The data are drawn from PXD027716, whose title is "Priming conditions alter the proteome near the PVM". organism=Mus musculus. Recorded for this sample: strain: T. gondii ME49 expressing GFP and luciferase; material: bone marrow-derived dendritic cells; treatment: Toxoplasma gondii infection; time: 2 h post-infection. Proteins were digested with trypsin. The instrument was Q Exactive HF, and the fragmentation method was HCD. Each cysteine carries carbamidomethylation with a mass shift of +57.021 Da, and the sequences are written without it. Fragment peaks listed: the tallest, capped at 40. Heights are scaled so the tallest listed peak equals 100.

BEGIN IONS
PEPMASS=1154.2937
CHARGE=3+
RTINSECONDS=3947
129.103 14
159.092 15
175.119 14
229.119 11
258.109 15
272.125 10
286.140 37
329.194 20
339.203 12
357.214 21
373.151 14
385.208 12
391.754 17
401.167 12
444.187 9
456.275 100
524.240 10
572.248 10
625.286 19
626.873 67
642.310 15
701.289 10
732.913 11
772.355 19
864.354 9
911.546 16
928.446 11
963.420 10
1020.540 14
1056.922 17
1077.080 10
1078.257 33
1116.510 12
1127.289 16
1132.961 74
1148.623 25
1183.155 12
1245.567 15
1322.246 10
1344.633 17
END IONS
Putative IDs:
  IDGVEQLNNILVIGM[Oxidation]TNRPDLIDEALLRPGR (90%)
Modified residues: oxidation on M15; Theoretical neutral mass: 3459.8508 Da; Mass error: +2.4 ppm; Share of listed intensity explained: 71%; Bond coverage: 13 of 30; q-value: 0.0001; Protein: Vesicle-fusing ATPase (Nsf, P46460); Protein positions: 358-388; Measured neutral mass: 3459.859 Da; Order not shown by the fragments: I1-D2, E5-Q6, L7-I10, L11-V12, G14-R18, P19-D20, L21-D23, A25-R28, P29-G30
Identified fragments: 456.275 -> y8^2; 1132.961 -> prec-CH4SO^3; 626.873 -> y11^2; 286.140 -> b3; 1078.257 -> y29^3; 1148.623 -> prec-NH3^3; 357.214 -> a4; 329.194 -> y3; 625.286 -> b6-NH3; 391.754 -> y7^2; 911.546 -> y8; 642.310 -> b6; 258.109 -> int(EQ); 1020.540 -> y18^2; 175.119 -> y1; 1183.155 -> y21^2; 385.208 -> b4; 401.167 -> int(DGVE); 229.119 -> b2; 732.913 -> y13^2; 1077.080 -> y19^2; 272.125 -> int(DGV)